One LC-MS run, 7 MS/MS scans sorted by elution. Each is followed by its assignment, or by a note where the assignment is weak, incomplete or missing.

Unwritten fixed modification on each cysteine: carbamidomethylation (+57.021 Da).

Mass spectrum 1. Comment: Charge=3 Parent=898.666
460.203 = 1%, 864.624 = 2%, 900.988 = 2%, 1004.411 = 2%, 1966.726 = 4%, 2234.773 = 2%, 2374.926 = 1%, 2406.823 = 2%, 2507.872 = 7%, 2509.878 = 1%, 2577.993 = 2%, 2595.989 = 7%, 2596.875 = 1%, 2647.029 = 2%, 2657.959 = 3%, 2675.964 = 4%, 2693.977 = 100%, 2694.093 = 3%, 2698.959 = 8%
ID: VSTGDTS(+79.97)PCGTEEDSSPAS(+79.97)PMHER
Reliability: low, 40%
Could also be: VSTGDTSPCGTEEDSS(+79.97)PAS(+79.97)PMHER (very low, 5%); VSTGDT(+79.97)SPCGTEEDSSPAS(+79.97)PMHER (very low, 5%); anything else (low, 50%)
The doubt is over which residue is modified.
What each peak is (top candidate): 460.203 (b5) | 1966.726 (y17) | 2234.773 (y19) | 2406.823 (y21) | 2507.872 (y22) | 2693.977 (precursor)

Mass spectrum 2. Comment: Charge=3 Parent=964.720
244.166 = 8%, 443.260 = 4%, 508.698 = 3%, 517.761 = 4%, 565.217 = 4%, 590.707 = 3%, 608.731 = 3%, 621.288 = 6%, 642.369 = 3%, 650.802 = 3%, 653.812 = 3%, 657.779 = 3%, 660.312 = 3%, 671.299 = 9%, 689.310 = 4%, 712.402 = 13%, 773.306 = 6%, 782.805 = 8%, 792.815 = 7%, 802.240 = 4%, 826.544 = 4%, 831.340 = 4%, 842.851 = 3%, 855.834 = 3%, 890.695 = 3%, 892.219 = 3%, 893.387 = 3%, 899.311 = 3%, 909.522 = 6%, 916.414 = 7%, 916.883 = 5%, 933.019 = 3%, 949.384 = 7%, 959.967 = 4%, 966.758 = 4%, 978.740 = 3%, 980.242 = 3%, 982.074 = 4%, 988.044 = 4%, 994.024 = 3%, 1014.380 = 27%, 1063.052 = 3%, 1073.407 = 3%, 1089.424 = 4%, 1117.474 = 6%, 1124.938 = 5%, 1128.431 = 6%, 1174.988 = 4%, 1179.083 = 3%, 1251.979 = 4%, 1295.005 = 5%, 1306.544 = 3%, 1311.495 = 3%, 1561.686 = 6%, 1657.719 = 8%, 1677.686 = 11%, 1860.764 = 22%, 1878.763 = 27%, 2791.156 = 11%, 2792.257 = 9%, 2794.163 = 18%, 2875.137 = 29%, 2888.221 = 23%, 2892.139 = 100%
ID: RGPNY(+79.97)TSGYGTNSELSNPS(+79.97)ETESER
Reliability: low, 40%
Could also be: RGPNYTSGY(+79.97)GTNSELSNPS(+79.97)ETESER (very low, 35%); anything else (very low, 25%)
The doubt is over which residue is modified.
What each peak is (top candidate): 608.731 (b11-H2O^2+) | 621.288 (y5) | 782.805 (b14^2+) | 899.311 (y7-H2O) | 916.414 (y8-H3PO4) | 1014.380 (y8) | 1117.474 (y10-H3PO4) | 1128.431 (y9) | 1295.005 (b23^2+) | 1311.495 (y11-NH3) | 1677.686 (b15) | 1860.764 (b17-H2O) | 1878.763 (b17) | 2892.139 (precursor)

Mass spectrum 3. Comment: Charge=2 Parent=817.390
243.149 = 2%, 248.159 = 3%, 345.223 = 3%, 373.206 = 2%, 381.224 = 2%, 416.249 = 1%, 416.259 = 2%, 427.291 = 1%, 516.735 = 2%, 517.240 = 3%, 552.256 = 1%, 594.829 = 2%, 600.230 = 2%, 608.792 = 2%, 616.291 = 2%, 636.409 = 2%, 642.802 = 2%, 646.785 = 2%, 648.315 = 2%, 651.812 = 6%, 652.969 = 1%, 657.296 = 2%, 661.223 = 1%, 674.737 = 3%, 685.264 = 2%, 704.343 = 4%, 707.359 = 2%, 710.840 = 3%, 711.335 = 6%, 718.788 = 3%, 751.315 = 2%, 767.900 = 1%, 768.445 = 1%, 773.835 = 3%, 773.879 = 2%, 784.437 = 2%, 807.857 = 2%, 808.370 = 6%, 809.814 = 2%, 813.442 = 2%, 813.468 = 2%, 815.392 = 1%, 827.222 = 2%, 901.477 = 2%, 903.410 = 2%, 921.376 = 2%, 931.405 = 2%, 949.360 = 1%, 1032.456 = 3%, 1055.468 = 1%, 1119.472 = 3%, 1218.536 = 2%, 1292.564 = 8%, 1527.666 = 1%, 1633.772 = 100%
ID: VNKPMELY(+79.97)YAPTK
Reliability: moderate, 80%
Could also be: VNKPMELYY(+79.97)APTK (very low, 10%)
The doubt is over which residue is modified.
Taxon: Homo sapiens
What each peak is (top candidate): 248.159 (y2) | 416.249 (y4) | 646.785 (y10^2+) | 710.840 (y11^2+) | 808.370 (precursor-H2O^2+) | 1055.468 (b8) | 1218.536 (b9) | 1292.564 (y10) | 1633.772 (precursor)

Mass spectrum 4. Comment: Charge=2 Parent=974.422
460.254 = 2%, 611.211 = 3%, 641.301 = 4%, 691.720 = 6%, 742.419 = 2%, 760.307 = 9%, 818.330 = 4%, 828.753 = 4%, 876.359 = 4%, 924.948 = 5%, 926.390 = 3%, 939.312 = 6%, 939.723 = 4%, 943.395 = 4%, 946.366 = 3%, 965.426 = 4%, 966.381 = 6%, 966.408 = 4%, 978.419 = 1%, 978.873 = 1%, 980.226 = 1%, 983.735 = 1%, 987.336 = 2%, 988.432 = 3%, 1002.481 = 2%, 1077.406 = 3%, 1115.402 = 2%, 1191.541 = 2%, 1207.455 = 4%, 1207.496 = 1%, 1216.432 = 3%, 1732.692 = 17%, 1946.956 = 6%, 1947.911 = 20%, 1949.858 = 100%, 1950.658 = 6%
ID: SKPGAAMVEMADGY(+79.97)AVDR
Reliability: high, 90%
Could also be: none
Monoisotopic mass: 1946.8267 Da | Taxon: Homo sapiens | Residues the ladder does not order: S1-K2, G4-E9, A11-D12, G13-Y14, A15-R18
What each peak is: 460.254 (y4) | 760.307 (y6) | 818.330 (y15^2+) | 946.366 (y8) | 965.426 (precursor-H2O^2+) | 1002.481 (b10) | 1077.406 (y9) | 1732.692 (y16)

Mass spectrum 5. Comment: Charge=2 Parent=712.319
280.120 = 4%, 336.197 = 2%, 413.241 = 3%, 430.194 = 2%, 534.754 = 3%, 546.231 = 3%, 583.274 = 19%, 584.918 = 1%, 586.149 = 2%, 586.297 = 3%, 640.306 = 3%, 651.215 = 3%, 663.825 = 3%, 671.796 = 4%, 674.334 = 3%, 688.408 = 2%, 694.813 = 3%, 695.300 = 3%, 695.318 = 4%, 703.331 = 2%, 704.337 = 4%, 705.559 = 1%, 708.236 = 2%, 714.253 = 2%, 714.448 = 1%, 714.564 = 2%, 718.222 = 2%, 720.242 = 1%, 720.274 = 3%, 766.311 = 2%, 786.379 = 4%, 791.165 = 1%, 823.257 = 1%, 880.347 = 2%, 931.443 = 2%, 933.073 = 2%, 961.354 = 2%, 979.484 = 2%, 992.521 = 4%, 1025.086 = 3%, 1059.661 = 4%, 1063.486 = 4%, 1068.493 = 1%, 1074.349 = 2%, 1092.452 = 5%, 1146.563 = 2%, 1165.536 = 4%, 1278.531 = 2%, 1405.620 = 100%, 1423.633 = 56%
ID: EEPHY(+79.97)IEIWK
Reliability: high, 90%
Could also be: none
Monoisotopic mass: 1422.6221 Da | Taxon: Homo sapiens | Residues the ladder does not order: I6-I8, W9-K10
What each peak is: 336.197 (y5-NH3^2+) | 534.754 (y7^2+) | 546.231 (b8^2+) | 583.274 (y8^2+) | 688.408 (y5) | 703.331 (precursor-H2O^2+) | 718.222 (b5-H2O) | 931.443 (y6) | 1068.493 (y7) | 1165.536 (y8) | 1423.633 (precursor)

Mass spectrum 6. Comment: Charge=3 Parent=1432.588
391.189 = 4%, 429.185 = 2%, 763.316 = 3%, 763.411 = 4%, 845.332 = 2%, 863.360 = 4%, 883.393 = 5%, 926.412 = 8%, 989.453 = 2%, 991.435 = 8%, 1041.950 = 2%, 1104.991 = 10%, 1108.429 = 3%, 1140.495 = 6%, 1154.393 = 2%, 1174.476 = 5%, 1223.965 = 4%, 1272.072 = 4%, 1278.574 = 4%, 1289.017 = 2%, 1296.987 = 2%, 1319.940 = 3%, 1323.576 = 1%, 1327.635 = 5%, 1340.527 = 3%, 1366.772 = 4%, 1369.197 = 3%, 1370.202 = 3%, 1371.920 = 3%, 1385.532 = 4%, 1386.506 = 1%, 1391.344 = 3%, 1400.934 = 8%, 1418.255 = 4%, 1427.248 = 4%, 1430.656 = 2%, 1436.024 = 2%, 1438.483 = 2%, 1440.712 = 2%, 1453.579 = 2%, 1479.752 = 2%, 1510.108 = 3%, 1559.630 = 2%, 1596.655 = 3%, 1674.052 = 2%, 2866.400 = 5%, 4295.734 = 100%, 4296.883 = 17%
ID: LSSSEETESTQCCPGS(+79.97)PVAQTESPCDLSSIVEEENTDR
Reliability: low, 50%
Could also be: anything else (low, 50%)
What each peak is: 391.189 (y3) | 763.316 (y6) | 863.360 (b8) | 991.435 (y8) | 1104.991 (y19^2+) | 1140.495 (y20^2+) | 1278.574 (y11) | 4295.734 (precursor)

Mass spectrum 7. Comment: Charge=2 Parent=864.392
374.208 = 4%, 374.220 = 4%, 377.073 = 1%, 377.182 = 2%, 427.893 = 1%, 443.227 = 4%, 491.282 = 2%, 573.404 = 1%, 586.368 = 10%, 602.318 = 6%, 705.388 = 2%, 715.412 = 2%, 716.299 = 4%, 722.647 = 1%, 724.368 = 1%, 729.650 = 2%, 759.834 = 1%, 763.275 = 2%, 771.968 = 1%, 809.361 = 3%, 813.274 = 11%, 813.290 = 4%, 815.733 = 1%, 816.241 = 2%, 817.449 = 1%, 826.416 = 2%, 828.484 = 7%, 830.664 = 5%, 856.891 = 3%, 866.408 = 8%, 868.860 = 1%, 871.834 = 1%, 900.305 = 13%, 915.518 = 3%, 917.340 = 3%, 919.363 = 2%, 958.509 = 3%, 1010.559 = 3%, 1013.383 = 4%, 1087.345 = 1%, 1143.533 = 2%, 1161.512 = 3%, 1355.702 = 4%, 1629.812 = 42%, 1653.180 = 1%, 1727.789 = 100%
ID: LPYLVELSPDGS(+79.97)DSR
Reliability: moderate, 75%
Could also be: LPYLVELSPDGSDS(+79.97)R (very low, 15%)
The doubt is over which residue is modified.
What each peak is (top candidate): 374.208 (b3) | 377.182 (y3) | 586.368 (b5) | 602.318 (PYLVE internal) | 715.412 (b6) | 813.274 (y7) | 828.484 (b7) | 900.305 (y8) | 915.518 (b8) | 1013.383 (y9) | 1143.533 (y11-H3PO4) | 1727.789 (precursor)

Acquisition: The sample derives from Homo sapiens. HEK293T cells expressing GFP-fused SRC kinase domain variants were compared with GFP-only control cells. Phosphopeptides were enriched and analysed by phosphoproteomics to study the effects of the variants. Sample details: strain: HEK293T; material: cell lysate; extract: TiO2 phosphopeptide enrichment. Proteins were digested with trypsin.